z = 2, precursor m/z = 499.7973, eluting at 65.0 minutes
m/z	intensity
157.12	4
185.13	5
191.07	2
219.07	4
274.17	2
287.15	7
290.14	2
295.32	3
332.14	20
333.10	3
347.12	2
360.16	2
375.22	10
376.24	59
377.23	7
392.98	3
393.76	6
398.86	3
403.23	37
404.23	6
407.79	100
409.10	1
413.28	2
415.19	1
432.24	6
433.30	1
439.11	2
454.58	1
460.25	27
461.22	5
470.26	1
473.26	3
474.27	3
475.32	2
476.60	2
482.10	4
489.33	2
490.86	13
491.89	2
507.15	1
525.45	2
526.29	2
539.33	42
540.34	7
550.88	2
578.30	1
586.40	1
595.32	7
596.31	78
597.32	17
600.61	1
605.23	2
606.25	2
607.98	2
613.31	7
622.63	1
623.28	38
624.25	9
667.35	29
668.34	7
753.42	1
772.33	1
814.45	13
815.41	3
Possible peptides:
#1 AIFAGYK(tmt) 98%
Mods: a TMT 6/10/11-plex tag on K7; Formula: C46[13C]4H76N9[15N]O11; Precursor error: +0.1 ppm; Intensity explained: 86%; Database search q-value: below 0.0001; Source protein: Large ribosomal subunit protein eL33 (RPL35A, P18077); Location: 9-15; Taxon: Homo sapiens; Neutral mass: 997.580 Da; Order not shown by the fragments: A1-I2
Marked peaks: 157.12 = a2, 185.13 = b2, 332.14 = b3, 375.22 = a4, 376.24 = y1, 377.23 = y1 iso1, 403.23 = b4, 404.23 = b4 iso1, 407.79 = y5^2, 432.24 = a5, 460.25 = b5, 461.22 = b5 iso1, 490.86 = p-18^2, 539.33 = y2, 540.34 = y2 iso1, 595.32 = a6, 596.31 = y3, 597.32 = y3 iso1, 623.28 = b6, 624.25 = b6 iso1, 667.35 = y4, 668.34 = y4 iso1, 814.45 = y5, 815.41 = y5 iso1

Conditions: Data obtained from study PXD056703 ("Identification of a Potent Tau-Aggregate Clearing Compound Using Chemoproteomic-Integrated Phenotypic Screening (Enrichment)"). organism=Homo sapiens. Experimental condition: strain: SH-SY5Y; material: cell lysate; extract: streptavidin enrichment of probe-labelled proteins. Digestion was done with trypsin. Recorded with CID fragmentation (instrument: Orbitrap Fusion Lumos). Fragment m/z values are accurate only to about 0.5.